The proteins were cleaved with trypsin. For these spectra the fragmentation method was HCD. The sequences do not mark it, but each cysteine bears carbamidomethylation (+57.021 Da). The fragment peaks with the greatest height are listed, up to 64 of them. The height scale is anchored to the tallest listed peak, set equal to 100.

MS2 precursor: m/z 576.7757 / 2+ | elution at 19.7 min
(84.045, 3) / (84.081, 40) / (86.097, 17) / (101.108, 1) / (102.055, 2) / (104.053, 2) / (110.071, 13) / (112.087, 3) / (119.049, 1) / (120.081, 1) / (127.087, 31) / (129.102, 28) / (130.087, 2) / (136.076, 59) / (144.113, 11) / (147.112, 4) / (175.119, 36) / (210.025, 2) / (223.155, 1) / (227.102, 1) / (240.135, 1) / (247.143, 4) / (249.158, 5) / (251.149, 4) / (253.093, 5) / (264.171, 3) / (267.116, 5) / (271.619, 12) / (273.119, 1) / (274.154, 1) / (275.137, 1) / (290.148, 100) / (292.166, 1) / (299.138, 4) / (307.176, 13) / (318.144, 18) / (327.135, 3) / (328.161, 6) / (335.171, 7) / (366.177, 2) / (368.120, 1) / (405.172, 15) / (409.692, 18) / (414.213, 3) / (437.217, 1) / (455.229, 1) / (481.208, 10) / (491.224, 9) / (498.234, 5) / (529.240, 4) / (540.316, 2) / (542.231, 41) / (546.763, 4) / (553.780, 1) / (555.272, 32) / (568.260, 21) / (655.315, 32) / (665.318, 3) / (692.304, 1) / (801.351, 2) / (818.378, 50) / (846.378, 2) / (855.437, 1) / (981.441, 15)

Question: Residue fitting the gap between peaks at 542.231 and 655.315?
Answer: The residue matching the gap of 113.084 is leucine or isoleucine (L/I), residue mass 113.084.

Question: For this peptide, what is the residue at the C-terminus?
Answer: That is arginine (R).

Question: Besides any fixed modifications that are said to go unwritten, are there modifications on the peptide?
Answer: Yes. To be listed: carbamylation on the N-terminus.

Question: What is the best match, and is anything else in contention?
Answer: (+43.01)-KYYLHDDR (firm)

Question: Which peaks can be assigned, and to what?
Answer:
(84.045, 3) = ? / (84.081, 40) = Imm-K-NH3 / (86.097, 17) = Imm-L/I / (101.108, 1) = Imm-K / (102.055, 2) = ? / (104.053, 2) = ? / (110.071, 13) = Imm-H / (112.087, 3) = Imm-R-NH3 / (119.049, 1) = ? / (120.081, 1) = ? / (127.087, 31) = ? / (129.102, 28) = ? / (130.087, 2) = ? / (136.076, 59) = Imm-Y / (144.113, 11) = a1 / (147.112, 4) = ? / (175.119, 36) = y1 / (210.025, 2) = ? / (223.155, 1) = int. LH-CO / (227.102, 1) = ? / (240.135, 1) = ? / (247.143, 4) = ? / (249.158, 5) = ? / (251.149, 4) = int. LH / (253.093, 5) = int. HD / (264.171, 3) = ? / (267.116, 5) = ? / (271.619, 12) = y4(2+) / (273.119, 1) = y2-NH3 / (274.154, 1) = ? / (275.137, 1) = ? / (290.148, 100) = y2 / (292.166, 1) = ? / (299.138, 4) = int. YY-CO / (307.176, 13) = a2 / (318.144, 18) = b2-NH3 / (327.135, 3) = int. YY / (328.161, 6) = y5(2+) / (335.171, 7) = b2 / (366.177, 2) = b5-NH3(2+) / (368.120, 1) = int. HDD / (405.172, 15) = y3 / (409.692, 18) = y6(2+) / (414.213, 3) = int. YLH / (437.217, 1) = ? / (455.229, 1) = ? / (481.208, 10) = b3-NH3 / (491.224, 9) = y7(2+) / (498.234, 5) = b3 / (529.240, 4) = int. YLHD / (540.316, 2) = ? / (542.231, 41) = y4 / (546.763, 4) = ? / (553.780, 1) = ? / (555.272, 32) = ? / (568.260, 21) = precursor-NH3(2+) / (655.315, 32) = y5 / (665.318, 3) = ? / (692.304, 1) = ? / (801.351, 2) = y6-NH3 / (818.378, 50) = y6 / (846.378, 2) = b6-NH3 / (855.437, 1) = ? / (981.441, 15) = y7

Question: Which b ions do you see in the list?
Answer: b2 and b3.

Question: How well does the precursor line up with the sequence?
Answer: Computed m/z 576.7753, giving +0.8 ppm error.